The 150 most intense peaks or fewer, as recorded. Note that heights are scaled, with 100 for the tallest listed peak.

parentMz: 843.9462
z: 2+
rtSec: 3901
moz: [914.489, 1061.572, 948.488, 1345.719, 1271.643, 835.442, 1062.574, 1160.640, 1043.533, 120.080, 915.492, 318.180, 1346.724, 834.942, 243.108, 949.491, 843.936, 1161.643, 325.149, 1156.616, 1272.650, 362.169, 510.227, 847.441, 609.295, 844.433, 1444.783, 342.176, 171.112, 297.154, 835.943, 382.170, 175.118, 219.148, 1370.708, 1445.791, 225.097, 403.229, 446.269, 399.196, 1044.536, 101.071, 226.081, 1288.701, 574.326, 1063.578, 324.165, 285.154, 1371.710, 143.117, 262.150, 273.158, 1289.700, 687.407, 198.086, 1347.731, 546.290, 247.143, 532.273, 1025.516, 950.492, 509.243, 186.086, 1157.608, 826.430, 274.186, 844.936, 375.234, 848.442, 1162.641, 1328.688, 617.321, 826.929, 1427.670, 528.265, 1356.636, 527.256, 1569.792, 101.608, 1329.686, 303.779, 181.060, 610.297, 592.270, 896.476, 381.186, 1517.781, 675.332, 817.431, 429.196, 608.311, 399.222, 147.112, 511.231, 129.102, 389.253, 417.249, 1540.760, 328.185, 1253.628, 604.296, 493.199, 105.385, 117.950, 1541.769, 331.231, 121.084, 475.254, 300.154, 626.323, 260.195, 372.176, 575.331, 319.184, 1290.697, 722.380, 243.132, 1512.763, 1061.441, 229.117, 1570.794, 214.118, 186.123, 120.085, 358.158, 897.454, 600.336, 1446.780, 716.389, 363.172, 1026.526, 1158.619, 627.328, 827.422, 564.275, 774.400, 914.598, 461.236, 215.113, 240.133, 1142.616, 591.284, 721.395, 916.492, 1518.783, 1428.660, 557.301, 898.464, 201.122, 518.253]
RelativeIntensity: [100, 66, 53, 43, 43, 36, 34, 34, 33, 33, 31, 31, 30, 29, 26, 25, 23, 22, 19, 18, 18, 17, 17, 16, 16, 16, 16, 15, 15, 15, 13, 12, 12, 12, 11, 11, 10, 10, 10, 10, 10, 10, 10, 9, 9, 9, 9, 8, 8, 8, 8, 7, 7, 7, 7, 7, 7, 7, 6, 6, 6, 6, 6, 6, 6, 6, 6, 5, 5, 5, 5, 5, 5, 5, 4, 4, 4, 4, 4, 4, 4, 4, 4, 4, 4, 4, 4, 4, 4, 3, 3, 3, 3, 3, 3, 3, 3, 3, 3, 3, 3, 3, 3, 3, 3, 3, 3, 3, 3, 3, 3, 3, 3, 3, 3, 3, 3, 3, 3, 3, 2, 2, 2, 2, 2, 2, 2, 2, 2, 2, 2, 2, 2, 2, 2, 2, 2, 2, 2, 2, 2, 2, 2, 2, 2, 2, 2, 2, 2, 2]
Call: QNVGQVITC(cam)LQALSR
How sure: very high
Modified residues: carbamidomethylation on C9
Molecular formula: C70H123N23O23S
Theoretical neutral mass: 1685.8883 Da
Share of listed intensity explained: 52%
Cleavages seen: 13 of 14
Measured neutral mass: 1685.878 Da
Ions assigned:
  101.071 a1
  175.118 y1
  186.086 internal GQ
  186.123 internal NV-CO
  201.122 internal LS
  214.118 internal NV
  215.113 a2
  225.097 b2-H2O
  226.081 b2-NH3
  243.108 b2
  262.150 y2
  285.154 internal VGQ
  324.165 b3-H2O
  325.149 b3-NH3
  342.176 b3
  375.234 y3
  381.186 b4-H2O
  382.170 b4-NH3
  399.196 b4
  446.269 y4
  509.243 b5-H2O
  510.227 b5-NH3
  511.231 b5-NH3 isotope
  527.256 b5
  557.301 y5-NH3
  574.326 y5
  575.331 y5 isotope
  608.311 b6-H2O
  609.295 b6-NH3
  610.297 b6-NH3 isotope
  626.323 b6
  627.328 b6 isotope
  687.407 y6
  721.395 b7-H2O
  722.380 b7-NH3
  834.942 p-H2O^2+
  835.442 p-NH3^2+
  835.943 p-NH3^2+ isotope
  847.441 y7
  848.442 y7 isotope
  948.488 y8
  949.491 y8 isotope
  950.492 y8 2nd isotope
  1061.572 y9
  1062.574 y9 isotope
  1063.578 y9 2nd isotope
  1160.640 y10
  1161.643 y10 isotope
  1162.641 y10 2nd isotope
  1288.701 y11
  1289.700 y11 isotope
  1290.697 y11 2nd isotope
  1328.688 y12-NH3
  1329.686 y12-NH3 isotope
  1345.719 y12
  1346.724 y12 isotope
  1347.731 y12 2nd isotope
  1444.783 y13
  1445.791 y13 isotope

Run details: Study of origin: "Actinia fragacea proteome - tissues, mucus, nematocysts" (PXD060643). The sample was sourced from Actinia fragacea. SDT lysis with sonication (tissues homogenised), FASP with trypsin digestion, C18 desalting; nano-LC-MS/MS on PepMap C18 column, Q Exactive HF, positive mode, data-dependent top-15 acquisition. Digest: trypsin. Fragment spectra were generated by HCD and measured on Q Exactive HF.